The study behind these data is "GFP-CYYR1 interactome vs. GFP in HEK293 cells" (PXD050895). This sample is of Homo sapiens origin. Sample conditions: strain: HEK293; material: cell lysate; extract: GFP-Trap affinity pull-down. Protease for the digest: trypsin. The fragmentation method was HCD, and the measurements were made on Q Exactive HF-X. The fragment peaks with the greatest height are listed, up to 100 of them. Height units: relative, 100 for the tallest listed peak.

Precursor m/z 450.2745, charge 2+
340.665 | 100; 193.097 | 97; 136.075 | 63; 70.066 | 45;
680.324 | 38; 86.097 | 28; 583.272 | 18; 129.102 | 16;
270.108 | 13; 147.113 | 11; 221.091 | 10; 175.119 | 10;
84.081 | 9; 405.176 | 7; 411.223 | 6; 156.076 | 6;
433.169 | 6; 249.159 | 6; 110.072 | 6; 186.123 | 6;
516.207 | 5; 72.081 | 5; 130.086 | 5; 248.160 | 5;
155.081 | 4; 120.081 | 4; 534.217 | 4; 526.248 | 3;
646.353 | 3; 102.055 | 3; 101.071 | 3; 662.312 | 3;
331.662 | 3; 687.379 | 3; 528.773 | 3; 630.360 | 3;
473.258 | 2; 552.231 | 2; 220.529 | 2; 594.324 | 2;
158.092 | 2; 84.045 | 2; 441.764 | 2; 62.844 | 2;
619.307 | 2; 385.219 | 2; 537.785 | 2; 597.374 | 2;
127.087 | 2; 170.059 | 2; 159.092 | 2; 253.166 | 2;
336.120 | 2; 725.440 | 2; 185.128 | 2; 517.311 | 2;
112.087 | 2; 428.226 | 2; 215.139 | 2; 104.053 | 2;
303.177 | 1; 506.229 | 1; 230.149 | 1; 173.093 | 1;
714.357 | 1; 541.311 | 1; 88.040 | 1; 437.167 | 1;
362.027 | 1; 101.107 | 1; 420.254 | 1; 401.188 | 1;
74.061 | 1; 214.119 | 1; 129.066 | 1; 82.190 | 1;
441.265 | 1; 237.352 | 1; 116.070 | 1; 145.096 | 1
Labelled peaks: 175.119 (y1) | 303.177 (y2) | 630.360 (y5) | 385.219 (b3) | 597.374 (b5) | 725.440 (b6) | 158.092 (y1-NH3) | 253.166 (b2-NH3) | 441.265 (precursor-H2O^2) | 441.764 (precursor-NH3^2) | 72.081 (Imm-V) | 84.045 (Imm-Q-NH3) | 86.097 (Imm-L/I) | 88.040 (Imm-D) | 101.071 (Imm-Q) | 112.087 (Imm-R-NH3)
Peptide call: LRDVLQR
Chance of being right: 90%
Other candidates: n/a
Molecular formula: C38H70N14O11
Precursor mass error: -0.4 ppm
Matched intensity: 11%
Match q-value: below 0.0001
Protein match: Zinc finger CCCH-type antiviral protein 1-like (ZC3HAV1L, Q96H79)
Location: 37-43
Organism: Homo sapiens
Neutral mass: 898.534 Da